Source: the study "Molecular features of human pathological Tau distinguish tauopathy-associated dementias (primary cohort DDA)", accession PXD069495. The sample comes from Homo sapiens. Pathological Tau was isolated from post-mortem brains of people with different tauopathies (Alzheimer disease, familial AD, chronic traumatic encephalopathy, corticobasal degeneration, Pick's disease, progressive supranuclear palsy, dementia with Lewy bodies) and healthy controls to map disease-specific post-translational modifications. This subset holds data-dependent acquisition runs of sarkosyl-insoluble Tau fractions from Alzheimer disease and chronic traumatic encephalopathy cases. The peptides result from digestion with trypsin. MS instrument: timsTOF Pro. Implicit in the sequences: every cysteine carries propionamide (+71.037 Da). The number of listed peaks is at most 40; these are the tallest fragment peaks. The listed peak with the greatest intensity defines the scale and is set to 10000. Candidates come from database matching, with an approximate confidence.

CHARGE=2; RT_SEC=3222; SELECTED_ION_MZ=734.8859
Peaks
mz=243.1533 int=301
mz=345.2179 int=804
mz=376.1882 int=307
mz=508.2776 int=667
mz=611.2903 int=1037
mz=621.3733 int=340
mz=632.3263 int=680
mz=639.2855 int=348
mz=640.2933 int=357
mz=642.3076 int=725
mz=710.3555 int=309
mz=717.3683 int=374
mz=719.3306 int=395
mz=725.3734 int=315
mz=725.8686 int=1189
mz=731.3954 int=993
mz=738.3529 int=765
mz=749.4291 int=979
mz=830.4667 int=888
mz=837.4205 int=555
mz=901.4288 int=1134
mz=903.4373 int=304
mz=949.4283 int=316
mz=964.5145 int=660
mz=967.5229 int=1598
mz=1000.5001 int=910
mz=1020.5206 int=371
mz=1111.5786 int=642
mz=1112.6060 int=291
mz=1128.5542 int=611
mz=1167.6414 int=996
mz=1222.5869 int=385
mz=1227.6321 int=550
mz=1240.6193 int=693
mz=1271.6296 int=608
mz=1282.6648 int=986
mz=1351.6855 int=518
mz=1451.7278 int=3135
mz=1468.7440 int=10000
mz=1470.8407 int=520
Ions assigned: 345.2179 -> y3 +PTK; 508.2776 -> y4 +Y; 901.4288 -> y7 +TEY; 1000.5001 -> y8 +V; 1128.5542 -> y9 +Q; 1227.6321 -> y10 +V; 725.8686 -> precursor-H2O²⁺
Peptide candidates:
- LQVQVTEYYPTK - near certain
Formula: C68H105N15O21 | Theoretical neutral mass: 1467.7609 Da | Error: -2.5 ppm | Share of listed intensity explained: 16% | Backbone bonds with an ion: 6 of 11 | Source protein: Potassium voltage-gated channel subfamily KQT member 3 (KCNQ3, O43525) | Position in protein: 650-661 | Organism: Homo sapiens | Order not shown by the fragments: L1-Q2, T6-Y8, P10-K12